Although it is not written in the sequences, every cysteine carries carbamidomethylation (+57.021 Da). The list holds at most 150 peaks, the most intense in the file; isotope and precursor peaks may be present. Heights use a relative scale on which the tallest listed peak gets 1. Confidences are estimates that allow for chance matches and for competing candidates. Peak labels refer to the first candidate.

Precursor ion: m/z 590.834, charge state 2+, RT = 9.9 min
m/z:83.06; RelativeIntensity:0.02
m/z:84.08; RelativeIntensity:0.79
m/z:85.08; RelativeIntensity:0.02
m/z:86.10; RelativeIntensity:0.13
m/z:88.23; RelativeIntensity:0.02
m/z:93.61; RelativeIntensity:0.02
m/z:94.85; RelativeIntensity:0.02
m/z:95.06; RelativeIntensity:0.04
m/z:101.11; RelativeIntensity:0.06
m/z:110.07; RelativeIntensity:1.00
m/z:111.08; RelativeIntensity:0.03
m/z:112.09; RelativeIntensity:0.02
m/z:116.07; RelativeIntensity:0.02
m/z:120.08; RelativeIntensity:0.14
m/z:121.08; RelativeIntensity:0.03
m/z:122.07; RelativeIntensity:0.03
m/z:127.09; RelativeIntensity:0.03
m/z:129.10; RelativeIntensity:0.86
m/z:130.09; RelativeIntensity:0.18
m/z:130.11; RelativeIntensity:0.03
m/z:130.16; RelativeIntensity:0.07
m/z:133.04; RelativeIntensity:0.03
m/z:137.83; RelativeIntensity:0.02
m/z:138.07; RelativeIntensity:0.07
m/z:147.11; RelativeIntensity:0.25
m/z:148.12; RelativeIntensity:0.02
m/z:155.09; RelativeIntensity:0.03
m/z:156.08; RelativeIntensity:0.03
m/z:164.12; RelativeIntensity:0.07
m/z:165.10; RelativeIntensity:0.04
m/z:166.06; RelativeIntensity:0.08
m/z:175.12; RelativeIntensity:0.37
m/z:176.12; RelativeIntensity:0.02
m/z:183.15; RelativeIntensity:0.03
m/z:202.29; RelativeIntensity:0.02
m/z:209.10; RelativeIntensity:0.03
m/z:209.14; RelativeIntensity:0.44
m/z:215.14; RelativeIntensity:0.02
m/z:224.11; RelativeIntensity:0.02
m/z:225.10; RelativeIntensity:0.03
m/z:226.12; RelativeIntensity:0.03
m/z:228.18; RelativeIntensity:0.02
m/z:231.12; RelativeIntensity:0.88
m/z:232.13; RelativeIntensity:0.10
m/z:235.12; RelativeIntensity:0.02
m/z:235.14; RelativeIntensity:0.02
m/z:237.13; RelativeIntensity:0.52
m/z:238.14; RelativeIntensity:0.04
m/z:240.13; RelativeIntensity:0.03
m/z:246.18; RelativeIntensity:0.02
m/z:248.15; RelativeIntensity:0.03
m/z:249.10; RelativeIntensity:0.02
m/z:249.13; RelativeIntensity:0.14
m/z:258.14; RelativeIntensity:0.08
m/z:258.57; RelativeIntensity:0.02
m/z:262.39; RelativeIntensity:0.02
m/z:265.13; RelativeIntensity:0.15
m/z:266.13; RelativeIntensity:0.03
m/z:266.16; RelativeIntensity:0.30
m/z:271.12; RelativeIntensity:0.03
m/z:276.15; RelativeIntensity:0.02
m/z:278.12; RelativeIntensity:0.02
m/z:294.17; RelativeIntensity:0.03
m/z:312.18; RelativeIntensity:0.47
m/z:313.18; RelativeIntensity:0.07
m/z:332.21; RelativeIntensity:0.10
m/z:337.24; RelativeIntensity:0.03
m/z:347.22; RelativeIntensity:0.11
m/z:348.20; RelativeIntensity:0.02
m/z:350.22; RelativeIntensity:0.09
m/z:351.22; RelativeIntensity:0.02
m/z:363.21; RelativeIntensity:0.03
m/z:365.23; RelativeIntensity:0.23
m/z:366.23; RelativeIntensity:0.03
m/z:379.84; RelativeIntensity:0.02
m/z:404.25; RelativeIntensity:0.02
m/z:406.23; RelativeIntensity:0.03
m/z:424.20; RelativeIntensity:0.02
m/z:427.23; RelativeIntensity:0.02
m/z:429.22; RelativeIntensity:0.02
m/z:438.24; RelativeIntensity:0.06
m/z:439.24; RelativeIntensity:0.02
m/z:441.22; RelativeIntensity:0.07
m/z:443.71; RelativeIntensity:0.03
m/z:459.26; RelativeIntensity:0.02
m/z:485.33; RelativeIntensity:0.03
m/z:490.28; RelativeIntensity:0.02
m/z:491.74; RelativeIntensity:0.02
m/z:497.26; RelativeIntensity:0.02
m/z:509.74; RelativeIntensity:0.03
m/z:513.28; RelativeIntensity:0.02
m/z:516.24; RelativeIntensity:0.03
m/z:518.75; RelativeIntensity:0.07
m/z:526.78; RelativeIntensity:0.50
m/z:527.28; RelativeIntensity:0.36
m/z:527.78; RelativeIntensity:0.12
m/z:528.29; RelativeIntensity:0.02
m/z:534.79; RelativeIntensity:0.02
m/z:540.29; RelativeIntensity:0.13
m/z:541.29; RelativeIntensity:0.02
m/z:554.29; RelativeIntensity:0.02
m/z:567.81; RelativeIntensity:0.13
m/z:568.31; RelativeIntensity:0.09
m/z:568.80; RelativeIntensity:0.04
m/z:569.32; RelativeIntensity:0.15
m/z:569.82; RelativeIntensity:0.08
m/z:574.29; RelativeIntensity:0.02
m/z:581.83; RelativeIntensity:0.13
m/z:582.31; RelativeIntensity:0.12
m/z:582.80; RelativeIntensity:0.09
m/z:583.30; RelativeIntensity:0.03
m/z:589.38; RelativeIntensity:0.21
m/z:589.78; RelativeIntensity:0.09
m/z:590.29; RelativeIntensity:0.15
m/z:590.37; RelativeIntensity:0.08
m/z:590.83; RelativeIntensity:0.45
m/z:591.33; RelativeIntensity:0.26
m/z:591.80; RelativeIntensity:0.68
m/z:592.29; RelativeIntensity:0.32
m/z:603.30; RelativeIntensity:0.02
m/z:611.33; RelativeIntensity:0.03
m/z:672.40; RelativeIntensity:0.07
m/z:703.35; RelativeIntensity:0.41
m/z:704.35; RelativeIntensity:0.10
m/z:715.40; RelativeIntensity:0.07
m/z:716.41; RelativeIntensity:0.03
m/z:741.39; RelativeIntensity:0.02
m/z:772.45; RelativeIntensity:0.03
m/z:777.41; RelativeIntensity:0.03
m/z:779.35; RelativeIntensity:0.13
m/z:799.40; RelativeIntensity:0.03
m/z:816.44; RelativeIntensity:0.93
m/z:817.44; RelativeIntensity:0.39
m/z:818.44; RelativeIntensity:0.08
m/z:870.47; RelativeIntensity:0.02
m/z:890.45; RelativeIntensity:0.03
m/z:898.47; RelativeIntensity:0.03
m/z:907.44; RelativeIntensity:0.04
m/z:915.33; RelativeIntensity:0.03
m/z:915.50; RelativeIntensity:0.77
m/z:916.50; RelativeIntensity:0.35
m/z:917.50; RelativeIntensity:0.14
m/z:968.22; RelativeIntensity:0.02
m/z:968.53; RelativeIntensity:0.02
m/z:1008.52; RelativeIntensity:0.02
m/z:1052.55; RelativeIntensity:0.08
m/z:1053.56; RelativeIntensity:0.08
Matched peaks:
175.12: y1
312.18: y2
441.22: y3
540.29: y4
703.35: y5
816.44: y6
915.50: y7
1052.55: y8
526.78: y8^2+
266.16: b2
365.23: b3
294.17: y2-H2O
799.40: y6-NH3
898.47: y7-NH3
248.15: b2-H2O
249.13: b2-NH3
347.22: b3-H2O
348.20: b3-NH3
101.11: a1
337.24: a3
581.83: precursor-H2O^2+
582.31: precursor-NH3^2+
590.83: precursor^2+
209.14: int(HV-CO)
237.13: int(HV)
350.22: int(HVL)
513.28: int(HVLY)
84.08: immonium K-NH3
86.10: immonium L/I
110.07: immonium H
112.09: immonium R-NH3
85.08: immonium K-NH3 iso1
111.08: immonium H iso1
176.12: y1 iso1
238.14: int(HV) iso1
313.18: y2 iso1
351.22: int(HVL) iso1
366.23: b3 iso1
527.28: y8^2+ iso1
541.29: y4 iso1
591.33: precursor^2+ iso1
817.44: y6 iso1
818.44: y6 iso2
916.50: y7 iso1
917.50: y7 iso2
1053.56: y8 iso1
Proposed sequence: KHVLYVEHR [very strong]
Modifications: none; Matched intensity: 58%; Backbone bonds with an ion: 8 of 8; Protein: Ribosome quality control complex subunit TCF25 (TCF25, Q9BQ70); Neutral mass: 1179.653 Da; Residues whose order the peaks leave open: none

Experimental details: Sampled organism(s): Homo sapiens. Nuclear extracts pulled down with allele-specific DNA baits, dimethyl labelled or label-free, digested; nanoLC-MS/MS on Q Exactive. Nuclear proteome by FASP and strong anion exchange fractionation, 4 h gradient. Sample conditions: strain: LoVo. The proteins underwent trypsin digestion. Fragmentation type: HCD.